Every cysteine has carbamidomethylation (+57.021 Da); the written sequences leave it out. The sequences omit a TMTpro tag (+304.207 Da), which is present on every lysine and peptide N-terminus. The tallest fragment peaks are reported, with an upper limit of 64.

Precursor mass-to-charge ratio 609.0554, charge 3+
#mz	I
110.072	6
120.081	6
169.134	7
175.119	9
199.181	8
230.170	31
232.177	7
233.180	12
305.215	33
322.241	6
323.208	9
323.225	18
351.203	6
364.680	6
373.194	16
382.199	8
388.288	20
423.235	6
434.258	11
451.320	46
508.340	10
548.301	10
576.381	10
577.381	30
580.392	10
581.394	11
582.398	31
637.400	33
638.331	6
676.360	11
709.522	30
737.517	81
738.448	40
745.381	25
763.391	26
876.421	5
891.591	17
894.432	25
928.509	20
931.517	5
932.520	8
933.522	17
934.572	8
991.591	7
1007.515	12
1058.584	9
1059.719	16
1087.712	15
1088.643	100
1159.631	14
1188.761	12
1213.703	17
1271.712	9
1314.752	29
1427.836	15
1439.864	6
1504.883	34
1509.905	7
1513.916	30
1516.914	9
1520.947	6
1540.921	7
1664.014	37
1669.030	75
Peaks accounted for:
- 1088.64: y7
- 737.52: b1
- 451.32: y1
- 738.45: y3
- 637.40: y2
- 305.22: cleaved tag
- 709.52: a1
- 891.59: b3
- 1059.72: a5
- 1087.71: b5
- 1188.76: b6
- 934.57: y5
- 991.59: y6
- 351.20: int. PGPV
- 638.33: int. PGPVTW
Possible identities:
- KPGPVTWK - firm
Chemical formula: C68[13C]21H144N14[15N]6O19
Mass error: +0.0 ppm
Matched intensity: 37%
Bonds covered: 6 of 7
Protein match: Protein SCO1 homolog, mitochondrial isoform X2 (LOC103062681, A0A9F2NPR1)
Position in protein: 48-55
Order not fixed by the main ion series: P4-V5

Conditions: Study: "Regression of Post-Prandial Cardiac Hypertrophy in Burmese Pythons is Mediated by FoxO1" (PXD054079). The sample originates from Python bivittatus. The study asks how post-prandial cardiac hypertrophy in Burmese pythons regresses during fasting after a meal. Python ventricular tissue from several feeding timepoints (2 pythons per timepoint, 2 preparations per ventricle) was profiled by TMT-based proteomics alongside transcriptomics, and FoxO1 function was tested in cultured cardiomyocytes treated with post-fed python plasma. Experimental condition: material: heart ventricle tissue; mixed: pooled feeding timepoints (TMT multiplex). The digesting enzyme was trypsin. Instrument for these spectra: Q Exactive HF-X. Where isotope peaks gave a fragment's charge, it was converted to its singly charged m/z.